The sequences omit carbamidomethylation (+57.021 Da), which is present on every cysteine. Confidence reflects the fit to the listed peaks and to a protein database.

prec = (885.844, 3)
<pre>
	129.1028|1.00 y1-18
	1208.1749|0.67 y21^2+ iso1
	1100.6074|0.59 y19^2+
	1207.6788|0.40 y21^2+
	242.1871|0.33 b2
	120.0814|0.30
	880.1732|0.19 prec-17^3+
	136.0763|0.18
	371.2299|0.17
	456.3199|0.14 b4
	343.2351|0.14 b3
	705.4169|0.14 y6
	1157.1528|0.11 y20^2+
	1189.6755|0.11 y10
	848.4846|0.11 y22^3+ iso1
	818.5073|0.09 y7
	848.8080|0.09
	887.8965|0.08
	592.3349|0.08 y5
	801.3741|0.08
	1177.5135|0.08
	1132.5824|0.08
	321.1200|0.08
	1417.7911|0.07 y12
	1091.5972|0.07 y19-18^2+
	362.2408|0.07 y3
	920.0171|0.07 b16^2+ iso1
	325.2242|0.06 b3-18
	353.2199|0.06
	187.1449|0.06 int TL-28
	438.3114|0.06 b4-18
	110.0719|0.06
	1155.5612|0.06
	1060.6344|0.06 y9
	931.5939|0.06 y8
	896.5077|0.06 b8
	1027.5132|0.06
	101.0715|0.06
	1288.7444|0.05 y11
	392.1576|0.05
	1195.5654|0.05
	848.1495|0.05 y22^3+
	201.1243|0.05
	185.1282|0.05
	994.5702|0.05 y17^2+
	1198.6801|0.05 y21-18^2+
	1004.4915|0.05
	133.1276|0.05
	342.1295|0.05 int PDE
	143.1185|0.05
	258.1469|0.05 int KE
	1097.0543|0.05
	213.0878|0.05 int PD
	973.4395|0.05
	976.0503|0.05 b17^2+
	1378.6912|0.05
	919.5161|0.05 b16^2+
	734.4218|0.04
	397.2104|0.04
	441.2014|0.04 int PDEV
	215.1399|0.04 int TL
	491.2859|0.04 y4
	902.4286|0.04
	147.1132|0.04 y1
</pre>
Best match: LKTLPDEVLTKEVEELILTESKK - 0.99
Modifications: none
Chemical formula: C119H207N27O40
Matched intensity: 72%
Backbone bonds with an ion: 17 of 22
From protein: Apoptosis inhibitor 5 (API5, Q9BZZ5)
Residues: 159-181
Neutral mass: 2654.510 Da

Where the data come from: The sample was taken from Homo sapiens. Experimental condition: extract: whole proteome; method: triplex SILAC (light/medium/heavy), basic reversed-phase fractionation, Q Exactive; silac mix: light DMSO, medium lenalidomide 1 uM, heavy lenalidomide 10 uM; fraction: 12. The enzyme used for digestion was trypsin. Note that fragmentation was by HCD.